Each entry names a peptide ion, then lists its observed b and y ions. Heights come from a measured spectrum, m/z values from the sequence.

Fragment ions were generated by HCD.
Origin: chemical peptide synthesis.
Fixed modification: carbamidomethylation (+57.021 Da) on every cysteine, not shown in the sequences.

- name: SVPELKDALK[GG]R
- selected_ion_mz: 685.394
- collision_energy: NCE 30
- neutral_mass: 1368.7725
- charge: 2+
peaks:
175.119 [0.010][y1] 187.108 [0.020][b2]
479.296 [0.060][y7²⁺] 530.341 [0.010][y3]
543.817 [0.010][y8²⁺] 592.343 [1.000][y9²⁺]
601.378 [0.040][y4] 641.878 [0.010][y10²⁺]
716.405 [0.100][y5] 844.500 [0.080][y6]
957.584 [0.060][y7] 1086.627 [0.020][y8]
1183.679 [0.090][y9]

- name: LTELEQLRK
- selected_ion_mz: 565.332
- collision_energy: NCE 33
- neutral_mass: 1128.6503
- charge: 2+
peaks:
147.113 [0.070][y1] 215.139 [0.410][b2]
303.214 [0.120][y2] 337.203 [0.020][y5²⁺]
344.182 [0.190][b3] 393.745 [0.180][y6²⁺]
416.298 [0.130][y3] 457.266 [0.030][b4]
458.267 [0.260][y7²⁺] 492.280 [0.020][b8²⁺]
508.790 [0.640][y8²⁺] 544.357 [0.430][y4]
586.308 [0.010][b5] 673.399 [0.830][y5]
714.367 [0.010][b6] 786.483 [0.840][y6]
915.526 [1.000][y7] 983.552 [0.030][b8]
1016.573 [0.460][y8]

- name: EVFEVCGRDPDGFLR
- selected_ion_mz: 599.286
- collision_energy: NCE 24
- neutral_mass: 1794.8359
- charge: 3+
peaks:
229.118 [0.170][b2] 352.690 [0.020][y6²⁺]
376.187 [0.050][b3] 492.293 [0.090][y4]
505.229 [0.020][b4] 516.765 [0.210][y9²⁺]
596.780 [0.860][y10²⁺] 607.320 [0.020][y5]
646.314 [0.830][y11²⁺] 704.373 [0.120][y6]
710.836 [0.500][y12²⁺] 784.370 [1.000][y13²⁺]
833.904 [0.020][y14²⁺]

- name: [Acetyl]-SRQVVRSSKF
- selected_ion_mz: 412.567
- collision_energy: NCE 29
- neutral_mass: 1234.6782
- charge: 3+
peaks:
166.086 [0.420][y1] 286.151 [0.040][b2]
294.181 [0.010][y2] 384.727 [0.070][b6²⁺]
411.745 [0.010][y7²⁺] 414.210 [0.060][b3]
428.243 [0.040][b7²⁺] 468.245 [0.020][y4]
471.759 [0.200][b8²⁺] 475.775 [0.020][y8²⁺]
535.807 [1.000][b9²⁺] 553.825 [0.010][y9²⁺]
612.346 [0.030][b5] 768.448 [0.010][b6]

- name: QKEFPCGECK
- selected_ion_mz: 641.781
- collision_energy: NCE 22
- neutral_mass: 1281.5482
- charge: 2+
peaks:
147.113 [0.080][y1] 257.161 [0.100][b2]
307.143 [0.320][y2] 386.203 [0.180][b3]
493.208 [0.150][y4] 533.272 [0.140][b4]
577.752 [0.180][y9²⁺] 750.291 [1.000][y6]
897.359 [0.470][y7] 976.419 [0.120][b8]
1026.402 [0.660][y8]

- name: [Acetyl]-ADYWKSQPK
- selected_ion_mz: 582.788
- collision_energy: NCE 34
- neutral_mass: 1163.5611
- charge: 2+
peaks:
147.113 [0.140][y1] 229.082 [0.250][b2]
244.166 [1.000][y2] 294.179 [0.010][y5²⁺]
372.224 [0.050][y3] 387.219 [0.150][y6²⁺]
392.145 [0.420][b3] 459.256 [0.490][y4]
468.751 [0.260][y7²⁺] 526.264 [0.230][y8²⁺]
578.225 [0.110][b4] 587.351 [0.690][y5]
773.430 [0.630][y6] 793.352 [0.070][b6]
921.410 [0.070][b7] 936.494 [0.120][y7]
1051.521 [0.070][y8]

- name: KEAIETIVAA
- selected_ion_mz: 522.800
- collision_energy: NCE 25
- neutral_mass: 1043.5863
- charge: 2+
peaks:
161.092 [0.550][y2] 260.160 [0.110][y3]
393.224 [0.220][b7²⁺] 442.266 [0.040][b4]
442.758 [0.340][b8²⁺] 478.277 [0.090][b9²⁺]
571.309 [0.040][b5] 672.356 [0.190][b6]
785.440 [0.910][b7] 884.509 [1.000][b8]
955.546 [0.110][b9]

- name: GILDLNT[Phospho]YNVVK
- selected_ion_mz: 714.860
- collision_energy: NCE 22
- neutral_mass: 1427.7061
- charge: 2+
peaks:
147.113 [0.200][y1] 171.113 [0.220][b2]
246.181 [0.250][y2] 284.197 [0.200][b3]
345.250 [0.090][y3] 399.224 [0.250][b4]
459.293 [0.180][y4] 512.308 [0.230][b5]
515.752 [0.060][y8²⁺] 573.266 [0.080][y9²⁺]
622.356 [0.100][y5] 626.351 [0.090][b6]
629.808 [1.000][y10²⁺] 803.370 [0.120][y6]
917.413 [0.490][y7] 970.428 [0.030][b8]
1030.497 [0.280][y8] 1084.471 [0.040][b9]
1145.524 [0.670][y9] 1183.539 [0.110][b10]
1258.608 [0.230][y10] 1282.608 [0.100][b11]

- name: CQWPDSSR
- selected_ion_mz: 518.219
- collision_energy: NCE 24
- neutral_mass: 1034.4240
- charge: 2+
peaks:
175.119 [0.010][y1] 262.151 [0.010][y2]
281.135 [0.040][y5²⁺] 289.096 [0.620][b2]
349.183 [0.090][y3] 374.175 [0.030][y6²⁺]
464.210 [0.040][y4] 475.176 [0.240][b3]
561.263 [1.000][y5] 747.342 [0.650][y6]
875.401 [0.020][y7]

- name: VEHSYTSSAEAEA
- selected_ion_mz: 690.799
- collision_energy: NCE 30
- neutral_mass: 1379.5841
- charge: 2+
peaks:
219.098 [0.265][y2] 446.196 [0.163][b8²⁺]
546.236 [0.653][b10²⁺] 581.754 [0.143][b11²⁺]
616.273 [0.184][b5] 717.320 [0.143][b6]
891.384 [0.143][b8] 962.421 [0.449][b9]
1091.464 [1.000][b10] 1162.501 [0.612][b11]

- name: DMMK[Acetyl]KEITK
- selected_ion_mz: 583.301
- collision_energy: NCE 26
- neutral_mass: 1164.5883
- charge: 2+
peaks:
147.113 [0.260][y1] 247.075 [0.380][b2]
248.160 [0.380][y2] 361.245 [0.140][y3]
378.115 [0.080][b3] 394.747 [0.090][y6²⁺]
403.183 [0.010][b6²⁺] 460.268 [0.780][y7²⁺]
490.287 [0.190][y4] 510.249 [0.060][b8²⁺]
525.788 [1.000][y8²⁺] 548.221 [0.150][b4]
618.382 [0.400][y5] 676.316 [0.030][b5]
788.488 [0.490][y6] 805.358 [0.220][b6]
918.442 [0.260][b7] 919.528 [0.510][y7]
1019.490 [0.150][b8]

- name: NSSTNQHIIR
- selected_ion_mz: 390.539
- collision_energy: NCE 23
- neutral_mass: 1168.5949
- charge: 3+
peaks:
175.119 [0.120][y1] 202.082 [0.180][b2]
269.677 [0.070][y4²⁺] 288.203 [0.160][y2]
333.706 [0.060][y5²⁺] 390.727 [0.390][y6²⁺]
401.287 [0.180][y3] 441.251 [0.630][y7²⁺]
484.767 [1.000][y8²⁺] 528.283 [0.610][y9²⁺]
538.346 [0.200][y4] 666.405 [0.080][y5]
780.448 [0.070][y6]

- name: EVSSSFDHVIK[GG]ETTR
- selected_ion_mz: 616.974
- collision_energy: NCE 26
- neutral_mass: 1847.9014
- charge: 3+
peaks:
175.119 [0.020][y1] 229.118 [0.100][b2]
276.167 [0.010][y2] 374.701 [0.060][y5²⁺]
377.214 [0.020][y3] 431.243 [0.030][y6²⁺]
506.257 [0.080][y4] 549.307 [0.050][y8²⁺]
606.820 [0.080][y9²⁺] 680.354 [0.180][y10²⁺]
723.870 [0.370][y11²⁺] 748.395 [0.100][y5]
767.386 [0.310][y12²⁺] 810.902 [1.000][y13²⁺]
860.437 [0.030][y14²⁺] 861.479 [0.060][y6]
960.547 [0.020][y7]

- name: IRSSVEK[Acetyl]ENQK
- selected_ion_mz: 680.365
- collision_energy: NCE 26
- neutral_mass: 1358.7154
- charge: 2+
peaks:
147.113 [0.190][y1] 270.192 [0.100][b2]
275.171 [0.100][y2] 357.224 [0.020][b3]
389.214 [0.270][y3] 421.740 [0.020][b7²⁺]
444.257 [0.020][b4] 486.261 [0.060][b8²⁺]
518.257 [0.110][y4] 543.325 [0.120][b5]
607.312 [0.290][b10²⁺] 623.823 [0.060][y10²⁺]
672.367 [1.000][b6] 688.362 [0.230][y5]
817.405 [0.070][y6] 842.473 [0.270][b7]
916.473 [0.020][y7] 971.516 [0.500][b8]
1085.559 [0.340][b9] 1090.537 [0.160][y9]
1213.617 [0.300][b10]